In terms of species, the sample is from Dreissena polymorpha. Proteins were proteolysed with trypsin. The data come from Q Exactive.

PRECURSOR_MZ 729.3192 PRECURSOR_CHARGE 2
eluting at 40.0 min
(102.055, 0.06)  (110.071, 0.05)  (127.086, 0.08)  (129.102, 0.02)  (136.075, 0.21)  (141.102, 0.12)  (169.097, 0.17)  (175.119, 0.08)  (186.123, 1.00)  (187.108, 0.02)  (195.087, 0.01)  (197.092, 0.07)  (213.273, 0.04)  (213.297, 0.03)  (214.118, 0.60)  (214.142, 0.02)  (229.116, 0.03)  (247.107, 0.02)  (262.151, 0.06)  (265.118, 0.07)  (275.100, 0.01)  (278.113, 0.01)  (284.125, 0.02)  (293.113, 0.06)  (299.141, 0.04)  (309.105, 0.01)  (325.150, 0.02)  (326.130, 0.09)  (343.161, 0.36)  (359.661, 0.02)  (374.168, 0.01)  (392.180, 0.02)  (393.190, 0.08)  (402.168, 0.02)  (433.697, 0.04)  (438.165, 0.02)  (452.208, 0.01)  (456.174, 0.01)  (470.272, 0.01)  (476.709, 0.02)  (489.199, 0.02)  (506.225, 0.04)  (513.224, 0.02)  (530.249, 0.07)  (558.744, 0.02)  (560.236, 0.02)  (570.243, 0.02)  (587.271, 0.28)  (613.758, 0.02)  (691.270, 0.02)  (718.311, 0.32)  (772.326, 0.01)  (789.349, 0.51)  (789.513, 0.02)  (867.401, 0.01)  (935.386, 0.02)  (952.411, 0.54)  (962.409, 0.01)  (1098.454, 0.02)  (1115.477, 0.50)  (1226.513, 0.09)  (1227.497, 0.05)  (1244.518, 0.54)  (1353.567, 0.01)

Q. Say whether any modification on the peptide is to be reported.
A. Negative.

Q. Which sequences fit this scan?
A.
* NVEYYAMGHMSR (secure)

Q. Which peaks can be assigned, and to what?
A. 102.06 (E immonium); 110.07 (H immonium); 136.08 (Y immonium); 175.12 (y1); 186.12 (a2); 195.09 (internal GH); 197.09 (b2-NH3); 214.12 (b2); 229.12 (internal VE); 262.15 (y2); 265.12 (internal EY-CO); 275.10 (internal EY-H2O); 293.11 (internal EY); 325.15 (b3-H2O); 326.13 (b3-NH3); 343.16 (b3); 359.66 (y6^2); 374.17 (internal VEY-H2O); 392.18 (internal VEY); 393.19 (y3); 438.17 (internal EYY-H2O); 456.17 (internal EYY); 476.71 (y8^2); 489.20 (b4-NH3); 506.23 (b4); 513.22 (y4-NH3); 530.25 (y4); 570.24 (y5-NH3); 587.27 (y5); 613.76 (y10-H2O^2); 718.31 (y6); 772.33 (y7-NH3); 789.35 (y7); 935.39 (y8-NH3); 952.41 (y8); 1098.45 (y9-NH3); 1115.48 (y9); 1226.51 (y10-H2O); 1227.50 (y10-NH3); 1244.52 (y10)

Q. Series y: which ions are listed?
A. y1, y2, y3, y4, y5, y6, y7, y8, y9 and y10.

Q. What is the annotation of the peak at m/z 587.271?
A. Ion y5 is the peak at m/z 587.271: the last 5 residues (GHMSR), charge 1+.

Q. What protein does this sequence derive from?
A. Glucosylceramidase (DPMN_085473, A0A9D4BJG7), residues 395 to 406 (shared; other genes: 1).

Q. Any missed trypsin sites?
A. There are none.